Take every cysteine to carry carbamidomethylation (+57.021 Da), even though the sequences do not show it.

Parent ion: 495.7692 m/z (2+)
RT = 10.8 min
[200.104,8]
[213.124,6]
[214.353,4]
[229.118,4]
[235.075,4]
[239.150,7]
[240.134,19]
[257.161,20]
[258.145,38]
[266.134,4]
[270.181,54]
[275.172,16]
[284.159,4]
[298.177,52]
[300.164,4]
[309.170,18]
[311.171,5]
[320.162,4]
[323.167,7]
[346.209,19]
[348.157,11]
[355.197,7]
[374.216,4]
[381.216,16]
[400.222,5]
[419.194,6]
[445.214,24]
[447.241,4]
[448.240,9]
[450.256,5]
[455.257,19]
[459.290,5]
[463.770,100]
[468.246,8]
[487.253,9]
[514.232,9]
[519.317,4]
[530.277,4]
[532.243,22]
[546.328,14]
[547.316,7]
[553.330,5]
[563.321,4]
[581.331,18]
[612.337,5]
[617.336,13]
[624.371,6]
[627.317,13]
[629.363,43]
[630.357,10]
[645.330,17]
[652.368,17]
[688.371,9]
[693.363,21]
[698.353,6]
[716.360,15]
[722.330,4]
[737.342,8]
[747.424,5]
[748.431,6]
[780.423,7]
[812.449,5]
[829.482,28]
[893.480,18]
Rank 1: PK(lac)M(ox)SLAQK
Reliability: 90%
Alternatives: n/a
Chemical formula: C42H75N11O14S; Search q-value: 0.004; Source protein: Large ribosomal subunit protein uL18 (RPL5, P46777); Organism: Homo sapiens; Observed mass: 989.524 Da; Stretches of unproven order: Q7-K8
Labelled peaks:
[200.104,8] = int. AQ
[213.124,6] = ?
[214.353,4] = ?
[229.118,4] = ?
[235.075,4] = int. M(ox)S
[239.150,7] = ?
[240.134,19] = ?
[257.161,20] = y2-H2O
[258.145,38] = y2-NH3
[266.134,4] = ?
[270.181,54] = a2
[275.172,16] = y2
[284.159,4] = ?
[298.177,52] = b2
[300.164,4] = ?
[309.170,18] = ?
[311.171,5] = ?
[320.162,4] = int. K(lac)M(ox)-CO
[323.167,7] = b5++
[346.209,19] = y3
[348.157,11] = int. K(lac)M(ox)
[355.197,7] = ?
[374.216,4] = ?
[381.216,16] = b3-CH4SO
[400.222,5] = int. SLAQ
[419.194,6] = int. M(ox)SLA
[445.214,24] = b3
[447.241,4] = y7++
[448.240,9] = ?
[450.256,5] = ?
[455.257,19] = ?
[459.290,5] = y4
[463.770,100] = parent-CH4SO++
[468.246,8] = b4-CH4SO
[487.253,9] = parent-NH3++
[514.232,9] = b4-H2O
[519.317,4] = ?
[530.277,4] = ?
[532.243,22] = b4
[546.328,14] = y5
[547.316,7] = ?
[553.330,5] = ?
[563.321,4] = ?
[581.331,18] = b5-CH4SO
[612.337,5] = ?
[617.336,13] = a5
[624.371,6] = ?
[627.317,13] = b5-H2O
[629.363,43] = y6-CH4SO
[630.357,10] = ?
[645.330,17] = b5
[652.368,17] = b6-CH4SO
[688.371,9] = a6
[693.363,21] = y6
[698.353,6] = b6-H2O
[716.360,15] = b6
[722.330,4] = ?
[737.342,8] = ?
[747.424,5] = ?
[748.431,6] = ?
[780.423,7] = b7-CH4SO
[812.449,5] = ?
[829.482,28] = y7-CH4SO
[893.480,18] = y7

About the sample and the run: The sample comes from Homo sapiens. Conditions of this sample: strain: HepG2; material: cells; health: hepatoblastoma; genotype: SIRT1 knockout; extract: lysine lactylation peptide enrichment (pan anti-Kla). For digestion, trypsin was used. Spectra from Q Exactive HF, fragmentation method HCD.